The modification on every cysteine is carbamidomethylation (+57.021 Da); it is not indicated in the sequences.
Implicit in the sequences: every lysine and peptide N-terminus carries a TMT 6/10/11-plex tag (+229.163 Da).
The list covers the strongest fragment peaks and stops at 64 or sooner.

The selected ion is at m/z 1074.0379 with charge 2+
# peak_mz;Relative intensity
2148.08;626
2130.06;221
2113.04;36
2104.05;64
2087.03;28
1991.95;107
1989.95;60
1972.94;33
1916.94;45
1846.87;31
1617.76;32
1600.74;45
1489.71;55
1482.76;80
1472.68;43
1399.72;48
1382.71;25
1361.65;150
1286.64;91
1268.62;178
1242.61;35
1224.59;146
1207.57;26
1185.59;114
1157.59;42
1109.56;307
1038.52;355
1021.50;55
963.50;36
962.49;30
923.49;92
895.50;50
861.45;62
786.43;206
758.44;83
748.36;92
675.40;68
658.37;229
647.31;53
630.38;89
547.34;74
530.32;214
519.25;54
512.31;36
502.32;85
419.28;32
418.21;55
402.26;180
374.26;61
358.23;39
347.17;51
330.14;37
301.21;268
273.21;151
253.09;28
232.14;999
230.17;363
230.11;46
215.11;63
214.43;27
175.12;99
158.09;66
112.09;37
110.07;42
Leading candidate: ATQQQHDFTLTQTADGR
Confidence: near certain
PTMs: only the fixed ones | Calculated monoisotopic mass: 2146.0606 Da | Precursor error: +0.3 ppm | Intensity explained: 79% | Source protein: DNA-dependent protein kinase catalytic subunit (PRKDC, P78527) | Location: 2637-2653 | Taxon: Homo sapiens | Neutral mass: 2146.061 Da | Residues the ladder does not order: none
Annotation: immonium H = 110.07, immonium R-NH3 = 112.09, y_1-NH3 = 158.09, y_1 = 175.12, y_2-NH3 = 215.11, internal-TQ = 230.11, whole tag = 230.17, y_2 = 232.14, internal-HD = 253.09, a_1 = 273.21, b_1 = 301.21, y_3-NH3 = 330.14, y_3 = 347.17, a_2 = 374.26, b_2 = 402.26, y_4 = 418.21, a_3 = 502.32, b_3-H2O = 512.31, y_5 = 519.25, b_3 = 530.32, a_4 = 630.38, y_6 = 647.31, b_4 = 658.37, y_7 = 748.36, a_5 = 758.44, b_5 = 786.43, y_8 = 861.45, a_6 = 895.50, b_6 = 923.49, y_9 = 962.49, y_9 M+1 = 963.50, b_7-NH3 = 1021.50, b_7 = 1038.52, y_10 = 1109.56, a_8 = 1157.59, b_8 = 1185.59, y_11-NH3 = 1207.57, y_11 = 1224.59, b_9-H2O = 1268.62, b_9 = 1286.64, y_12 = 1361.65, b_10 = 1399.72, y_13-NH3 = 1472.68, b_11-H2O = 1482.76, y_13 = 1489.71, y_14-NH3 = 1600.74, y_14 = 1617.76, y_16 = 1846.87

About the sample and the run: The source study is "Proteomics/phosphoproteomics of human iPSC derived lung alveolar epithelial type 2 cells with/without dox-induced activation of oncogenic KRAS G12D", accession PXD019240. The sample under study is from Homo sapiens. Conditions of this sample: strain: iPSC line with NKX2-1 GFP and SFTPC tdTomato reporters; material: iPSC-derived alveolar epithelial type 2 cells; genotype: doxycycline-inducible KRAS G12D in AAVS1; extract: whole proteome; tmt mix: doxycycline vs vehicle. Digestion protease: trypsin. Acquisition instrument: Q Exactive HF-X. The peak lists were processed by MaxQuant, which moves fragments of known charge to their 1+ m/z.